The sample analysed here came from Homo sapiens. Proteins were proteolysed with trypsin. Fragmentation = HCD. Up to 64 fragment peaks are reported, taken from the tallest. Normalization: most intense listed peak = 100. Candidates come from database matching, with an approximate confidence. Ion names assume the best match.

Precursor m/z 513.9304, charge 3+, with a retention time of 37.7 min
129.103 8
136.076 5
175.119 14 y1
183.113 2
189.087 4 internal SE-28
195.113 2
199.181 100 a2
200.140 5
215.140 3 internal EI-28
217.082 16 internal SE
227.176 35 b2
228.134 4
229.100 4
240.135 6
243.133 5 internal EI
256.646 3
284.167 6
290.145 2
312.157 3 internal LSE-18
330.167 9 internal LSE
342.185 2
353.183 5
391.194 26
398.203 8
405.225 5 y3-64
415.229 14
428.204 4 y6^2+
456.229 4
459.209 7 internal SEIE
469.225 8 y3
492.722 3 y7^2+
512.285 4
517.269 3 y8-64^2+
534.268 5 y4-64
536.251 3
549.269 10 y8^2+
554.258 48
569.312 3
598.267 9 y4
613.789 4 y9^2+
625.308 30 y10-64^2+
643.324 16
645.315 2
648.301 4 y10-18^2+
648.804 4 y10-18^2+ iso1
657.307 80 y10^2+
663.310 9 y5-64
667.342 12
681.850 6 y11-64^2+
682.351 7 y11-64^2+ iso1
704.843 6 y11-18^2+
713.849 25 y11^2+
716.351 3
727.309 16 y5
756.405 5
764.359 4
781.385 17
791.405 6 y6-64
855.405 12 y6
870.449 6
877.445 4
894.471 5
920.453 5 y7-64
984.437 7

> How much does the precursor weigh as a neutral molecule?
(m/z − 1.00728) × 3 = 1538.769 Da.

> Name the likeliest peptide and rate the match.
ILSEIEKEEFM(ox)R
Confidence: 0.99
Runners-up: none